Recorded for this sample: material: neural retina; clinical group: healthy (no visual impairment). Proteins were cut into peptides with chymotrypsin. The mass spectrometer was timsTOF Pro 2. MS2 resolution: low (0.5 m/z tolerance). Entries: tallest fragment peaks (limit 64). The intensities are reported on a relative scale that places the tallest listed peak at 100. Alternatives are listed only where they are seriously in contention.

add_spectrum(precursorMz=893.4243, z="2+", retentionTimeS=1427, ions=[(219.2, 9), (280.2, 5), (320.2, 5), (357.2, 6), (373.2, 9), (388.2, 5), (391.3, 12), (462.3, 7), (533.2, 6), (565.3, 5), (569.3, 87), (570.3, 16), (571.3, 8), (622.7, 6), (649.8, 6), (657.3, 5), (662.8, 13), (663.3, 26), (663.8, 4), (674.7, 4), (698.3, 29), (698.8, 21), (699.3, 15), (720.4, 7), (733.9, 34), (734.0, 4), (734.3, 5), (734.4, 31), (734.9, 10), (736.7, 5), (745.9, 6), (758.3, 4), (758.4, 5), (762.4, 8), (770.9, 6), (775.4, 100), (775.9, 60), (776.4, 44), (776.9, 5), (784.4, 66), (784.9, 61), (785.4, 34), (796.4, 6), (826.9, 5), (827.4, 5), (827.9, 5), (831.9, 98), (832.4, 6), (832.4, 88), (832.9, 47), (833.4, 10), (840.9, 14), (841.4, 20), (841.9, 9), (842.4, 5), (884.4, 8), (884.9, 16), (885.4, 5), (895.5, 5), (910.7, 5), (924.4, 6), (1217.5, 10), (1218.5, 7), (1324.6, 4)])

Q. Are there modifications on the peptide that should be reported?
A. None.

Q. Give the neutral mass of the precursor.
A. In daltons, 1784.834, from (m/z − 1.00728) × 2.

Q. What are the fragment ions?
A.
y2 219.2
y3 320.2
y4 391.3
y5 462.3
y12 1217.5
b3 373.2
b5 569.3
b8 924.4
b12 1324.6
b12^2+ 662.8
b13^2+ 698.3
b14^2+ 733.9
b15^2+ 784.4
b16^2+ 840.9
precursor-H2O^2+ 884.4
b5 13C 570.3
y12 13C 1218.5

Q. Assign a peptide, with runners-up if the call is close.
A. RTDPVPEEGEDVAATIS
Estimated confidence: 99%

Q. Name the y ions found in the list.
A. y2, y3, y4, y5 and y12.